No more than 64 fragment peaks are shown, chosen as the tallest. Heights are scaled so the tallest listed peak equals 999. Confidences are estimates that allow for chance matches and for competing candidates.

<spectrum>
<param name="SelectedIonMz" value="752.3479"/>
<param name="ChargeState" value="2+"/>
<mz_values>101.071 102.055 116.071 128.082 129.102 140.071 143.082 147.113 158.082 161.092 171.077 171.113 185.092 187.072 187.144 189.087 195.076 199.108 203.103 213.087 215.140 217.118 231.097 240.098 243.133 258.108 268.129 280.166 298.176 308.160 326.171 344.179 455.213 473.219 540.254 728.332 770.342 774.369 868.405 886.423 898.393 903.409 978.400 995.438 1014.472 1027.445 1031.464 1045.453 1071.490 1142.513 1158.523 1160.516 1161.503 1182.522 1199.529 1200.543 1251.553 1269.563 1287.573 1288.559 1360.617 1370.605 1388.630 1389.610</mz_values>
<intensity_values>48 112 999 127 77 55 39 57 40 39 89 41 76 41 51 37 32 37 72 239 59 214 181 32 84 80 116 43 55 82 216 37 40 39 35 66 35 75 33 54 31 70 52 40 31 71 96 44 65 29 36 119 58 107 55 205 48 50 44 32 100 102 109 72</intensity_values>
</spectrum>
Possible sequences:
* ETIEQERQGESTP | 99%
PTMs: none
Molecular formula: C60H98N18O27
Error: -2.4 ppm
Share of listed intensity explained: 73%
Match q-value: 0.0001
Organism: Danio rerio
Order not shown by the fragments: E1-T2
Labelled peaks:
116.07 → y1
217.12 → y2
774.37 → y7
903.41 → y8
1031.46 → y9
1160.52 → y10
231.10 → b2
344.18 → b3
473.22 → b4
886.42 → b7
1014.47 → b8
1071.49 → b9
1200.54 → b10
1287.57 → b11
1388.63 → b12
199.11 → y2-H2O
1142.51 → y10-H2O
213.09 → b2-H2O
326.17 → b3-H2O
455.21 → b4-H2O
868.41 → b7-H2O
1182.52 → b10-H2O
1269.56 → b11-H2O
1370.61 → b12-H2O
102.06 → a1
203.10 → a2
1360.62 → a12
161.09 → int. ST-CO
171.08 → int. ST-H2O
187.07 → int. GE
187.14 → int. TI-CO
189.09 → int. ST
215.14 → int. TI
240.10 → int. EQ-H2O
243.13 → int. IE
258.11 → int. EQ
101.07 → Q immonium

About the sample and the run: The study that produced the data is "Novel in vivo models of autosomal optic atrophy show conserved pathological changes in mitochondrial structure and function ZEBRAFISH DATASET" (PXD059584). Sample species: Danio rerio. Conditions of this sample: material: larval heads. The digest was prepared with trypsin. The mass spectrometer was Q Exactive. These are deconvoluted peaks, so an ion of higher charge, the precursor included, can appear at its 1+ m/z.